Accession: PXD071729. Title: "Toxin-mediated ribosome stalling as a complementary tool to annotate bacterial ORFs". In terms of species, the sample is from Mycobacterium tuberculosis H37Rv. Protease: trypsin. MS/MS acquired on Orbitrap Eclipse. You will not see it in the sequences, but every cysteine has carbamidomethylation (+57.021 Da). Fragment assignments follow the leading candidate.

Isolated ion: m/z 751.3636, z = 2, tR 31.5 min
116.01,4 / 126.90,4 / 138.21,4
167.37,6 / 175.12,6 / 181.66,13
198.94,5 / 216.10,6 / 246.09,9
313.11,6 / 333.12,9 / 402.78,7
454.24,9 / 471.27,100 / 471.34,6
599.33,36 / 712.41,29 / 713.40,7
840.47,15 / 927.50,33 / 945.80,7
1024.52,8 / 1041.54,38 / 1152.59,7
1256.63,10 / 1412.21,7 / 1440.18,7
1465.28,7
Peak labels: y1 +R = 175.12, y4 +PQA = 471.27, y5 +Q = 599.33, y6 +I = 712.41, y7 +Q = 840.47, y8 +S = 927.50, y9 +N = 1041.54, y11 +SQ = 1256.63, b2 +MN = 246.09, b3 +S = 333.12, y4-17 = 454.24, y9-17 = 1024.52, y10-17 = 1152.59, internal-SQ = 216.10
Call: MNSQNSQIQPQAR [very strong]
Mods: none
Theoretical neutral mass: 1500.7103 Da
Intensity explained: 78%
Bonds covered: 9 of 12
Protein: ATP-dependent Clp protease proteolytic subunit 2 (clpP2, P9WPC3)
Species: Mycobacterium tuberculosis
Residues the ladder does not order: M1-N2, P10-A12